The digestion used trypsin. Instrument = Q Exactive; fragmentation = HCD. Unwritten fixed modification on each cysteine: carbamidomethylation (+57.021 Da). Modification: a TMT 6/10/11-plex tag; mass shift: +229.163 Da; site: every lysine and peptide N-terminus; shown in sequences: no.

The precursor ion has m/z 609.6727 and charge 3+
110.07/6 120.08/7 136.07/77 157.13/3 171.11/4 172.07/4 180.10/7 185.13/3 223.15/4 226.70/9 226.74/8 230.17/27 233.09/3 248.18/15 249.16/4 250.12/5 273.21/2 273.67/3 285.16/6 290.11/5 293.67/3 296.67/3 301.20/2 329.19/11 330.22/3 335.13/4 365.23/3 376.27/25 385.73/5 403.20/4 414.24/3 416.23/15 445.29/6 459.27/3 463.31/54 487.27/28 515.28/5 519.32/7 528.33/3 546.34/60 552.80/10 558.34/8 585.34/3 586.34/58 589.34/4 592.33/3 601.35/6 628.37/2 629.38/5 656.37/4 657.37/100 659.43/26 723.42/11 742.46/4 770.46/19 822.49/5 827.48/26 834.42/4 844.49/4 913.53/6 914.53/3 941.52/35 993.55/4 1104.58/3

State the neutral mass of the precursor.
The value is 1825.996 Da, the product of (m/z − 1.00728) and 3.

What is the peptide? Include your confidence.
1. AN[+0.9840]AVALGNYLM[+15.9949]SK	confident, 99%

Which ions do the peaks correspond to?
657.37  b5+
136.07  Y immonium
546.34  y3-CH4SO+
586.34  b4+
463.31  y2+
941.52  b8+
487.27  b3+
230.17  cleaved tag
827.48  b7+
659.43  y4-CH4SO+
376.27  y1+
770.46  b6+
416.23  b2+
723.42  y4+
558.34  a4+
913.53  a8+
285.16  int. LGN
445.29  y2-H2O+
629.38  a5+
822.49  y5-CH4SO+
172.07  int. GN
223.15  y2-H2O++
335.13  int. GNY
742.46  a6+
993.55  y7-CH4SO+
171.11  int. AV
185.13  int. AL
914.53  a8+ iso1
157.13  int. AL-CO
296.67  y3-H2O++
1104.58  b9+
459.27  a3+
592.33  y3-H2O+
301.20  b1+
273.21  a1+

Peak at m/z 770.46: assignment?
Assignment for m/z 770.46: b6+, i.e. the first 6 residues (ANAVAL), charge 1+.

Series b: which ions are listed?
b1, b2, b3, b4, b5, b6, b7, b8 and b9.

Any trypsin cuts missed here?
No missed cleavages.

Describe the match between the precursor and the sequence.
Theoretical m/z 609.6744; mass error -2.8 ppm.